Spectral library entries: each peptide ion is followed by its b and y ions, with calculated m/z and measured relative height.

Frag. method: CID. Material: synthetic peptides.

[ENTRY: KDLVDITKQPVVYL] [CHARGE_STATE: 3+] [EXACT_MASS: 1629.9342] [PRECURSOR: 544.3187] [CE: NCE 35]
m/e	I	Ion
179.110	0.001	b3(2+)
228.644	0.002	b4(2+)
244.129	0.002	b2
286.158	0.002	b5(2+)
295.165	0.301	y2
342.700	0.004	b6(2+)
357.213	0.003	b3
393.224	0.010	b7(2+)
394.234	0.045	y3
423.758	0.003	y7(2+)
456.282	0.020	b4
457.271	0.021	b8(2+)
474.282	0.013	y8(2+)
493.302	0.003	y4
521.301	0.040	b9(2+)
530.824	0.005	y9(2+)
569.827	0.004	b10(2+)
571.309	0.014	b5
588.337	0.002	y10(2+)
590.355	0.022	y5
619.361	0.131	b11(2+)
637.871	0.002	y11(2+)
668.895	1.000	b12(2+)
684.393	0.039	b6
694.413	0.030	y12(2+)
718.413	0.023	y6
750.427	0.719	b13(2+)
785.440	0.030	b7
846.508	0.009	y7
913.535	0.008	b8
947.556	0.004	y8
1041.594	0.001	b9
1060.640	0.001	y9
1175.667	0.001	y10

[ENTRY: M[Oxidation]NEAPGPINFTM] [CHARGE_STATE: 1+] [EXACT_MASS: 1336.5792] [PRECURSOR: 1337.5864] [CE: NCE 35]
m/e	I	Ion
398.174	0.003	y3
462.165	0.035	b4
512.217	0.022	y4
559.218	0.008	b5
616.240	0.004	b6
625.301	0.002	y5
713.292	0.005	b7
722.354	0.062	y6
779.376	0.016	y7
826.376	0.064	b8
876.428	1.000	y8
940.419	0.036	b9
947.466	0.156	y9
1076.508	0.018	y10
1087.488	0.051	b10
1188.535	0.033	b11
1190.551	0.019	y11

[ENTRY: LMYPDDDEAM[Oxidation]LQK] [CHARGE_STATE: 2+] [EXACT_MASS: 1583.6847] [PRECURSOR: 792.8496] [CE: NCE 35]
m/e	I	Ion
245.132	0.041	b2
275.171	0.007	y2
368.189	0.002	y6(2+)
388.255	0.018	y3
408.195	0.086	b3
483.216	0.006	y8(2+)
505.248	0.008	b4
535.291	0.020	y4
540.729	0.006	y9(2+)
589.256	0.309	y10(2+)
606.328	0.029	y5
620.275	0.026	b5
670.787	1.000	y11(2+)
735.302	0.071	b6
735.371	0.071	y6
736.308	0.055	y12(2+)
850.329	0.052	b7
850.398	0.052	y7
965.424	0.039	y8
979.371	0.016	b8
1050.408	0.011	b9
1080.451	0.034	y9
1177.504	0.654	y10
1197.444	0.030	b10
1310.528	0.026	b11
1340.568	0.093	y11
1438.587	0.024	b12
1471.608	0.003	y12

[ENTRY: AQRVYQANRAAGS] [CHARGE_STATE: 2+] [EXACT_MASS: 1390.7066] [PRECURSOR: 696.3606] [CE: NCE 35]
m/e	I	Ion
200.103	0.025	b2
288.148	0.013	y6(2+)
305.146	0.026	y4
356.204	0.296	b3
409.219	0.010	b7(2+)
455.272	0.127	b4
461.247	0.149	y5
469.228	0.012	y9(2+)
518.762	0.094	y10(2+)
544.291	1.000	b9(2+)
575.290	0.220	y6
579.810	0.202	b10(2+)
596.813	0.199	y11(2+)
618.336	0.423	b5
643.839	0.997	b12(2+)
646.327	0.465	y7
660.842	0.101	y12(2+)
746.394	0.458	b6
774.385	0.302	y8
817.432	0.277	b7
931.474	0.333	b8
937.449	0.980	y9
1036.517	0.905	y10
1087.576	0.005	b9
1158.613	0.013	b10
1192.618	0.013	y11

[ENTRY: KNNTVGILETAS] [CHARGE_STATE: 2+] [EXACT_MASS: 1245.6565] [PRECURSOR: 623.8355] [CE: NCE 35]
m/e	I	Ion
177.087	0.006	y2
243.145	0.023	b2
278.135	0.079	y3
357.188	0.016	b3
364.208	0.002	b7(2+)
407.177	0.119	y4
420.751	0.008	b8(2+)
458.236	0.054	b4
485.272	0.025	b9(2+)
520.261	0.678	y5
535.796	0.163	b10(2+)
557.304	0.629	b5
571.314	0.624	b11(2+)
633.345	0.014	y6
690.367	0.350	y7
727.410	1.000	b7
789.435	0.074	y8
840.494	0.353	b8
890.483	0.021	y9
969.536	0.249	b9
1004.526	0.008	y10
1070.584	0.127	b10
1118.569	0.003	y11
1141.621	0.008	b11

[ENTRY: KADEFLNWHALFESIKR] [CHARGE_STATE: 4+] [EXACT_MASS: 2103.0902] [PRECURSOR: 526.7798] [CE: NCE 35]
m/e	I	Ion
152.111	0.002	y2(2+)
158.087	0.007	b3(2+)
168.448	0.004	y4(3+)
175.119	0.173	y1
200.139	0.039	b2
208.653	0.104	y3(2+)
211.462	0.018	y5(3+)
252.169	0.546	y4(2+)
260.485	0.008	y6(3+)
296.142	0.024	b5(2+)
298.180	0.089	y7(3+)
303.214	0.260	y2
315.166	0.091	b3
352.684	0.019	b6(2+)
367.545	0.468	y9(3+)
381.186	0.072	b9(3+)
390.224	0.249	y6(2+)
404.865	0.026	b10(3+)
409.706	0.021	b7(2+)
416.298	0.170	y3
429.572	0.267	y10(3+)
442.559	0.050	b11(3+)
444.209	0.146	b4
446.766	0.222	y7(2+)
467.586	0.264	y11(3+)
482.285	0.889	y8(2+)
491.582	0.054	b12(3+)
502.745	0.068	b8(2+)
503.330	0.479	y4
505.281	0.139	y12(3+)
534.596	0.028	b13(3+)
550.814	0.916	y9(2+)
563.607	0.069	b14(3+)
571.275	0.323	b9(2+)
591.277	0.454	b5
597.318	0.126	y14(3+)
601.302	0.026	b15(3+)
606.793	0.173	b10(2+)
632.373	0.284	y5
635.660	0.604	y15(3+)
643.854	0.452	y10(2+)
644.000	0.452	b16(3+)
659.339	1.000	y16(3+)
663.336	0.500	b11(2+)
700.875	0.633	y11(2+)
704.361	0.188	b6
736.870	0.260	b12(2+)
757.417	0.739	y12(2+)
779.441	0.243	y6
801.391	0.700	b13(2+)
818.404	0.230	b7
830.952	0.783	y13(2+)
844.907	0.097	b14(2+)
892.525	0.181	y7
895.473	0.326	y14(2+)
901.449	0.029	b15(2+)
952.986	0.097	y15(2+)
963.562	0.142	y8
965.497	0.019	b16(2+)
988.505	0.023	y16(2+)
1004.484	0.097	b8
1100.621	0.029	y9
1141.542	0.012	b9
1212.580	0.006	b10
1286.700	0.004	y10
1325.664	0.003	b11
1400.743	0.002	y11

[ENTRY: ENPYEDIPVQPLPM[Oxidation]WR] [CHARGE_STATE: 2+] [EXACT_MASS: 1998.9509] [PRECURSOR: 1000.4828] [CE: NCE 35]
m/e	I	Ion
341.146	0.003	b3
361.198	0.004	y2
504.209	0.011	b4
508.234	0.002	y3
570.305	0.021	y9(2+)
605.286	0.173	y4
633.251	0.014	b5
684.361	0.007	y11(2+)
718.370	0.008	y5
748.278	0.048	b6
815.423	0.358	y6
830.414	0.019	y13(2+)
861.362	0.410	b7
878.940	0.225	y14(2+)
935.961	0.009	y15(2+)
943.482	0.157	y7
958.415	0.011	b8
1042.550	0.011	y8
1057.484	0.059	b9
1139.603	1.000	y9
1185.542	0.131	b10
1252.687	0.061	y10
1282.595	0.006	b11
1367.714	0.040	y11
1395.679	0.085	b12
1492.732	0.001	b13
1496.757	0.013	y12
1639.767	0.002	b14
1659.820	0.003	y13
1756.873	0.001	y14
1825.847	0.010	b15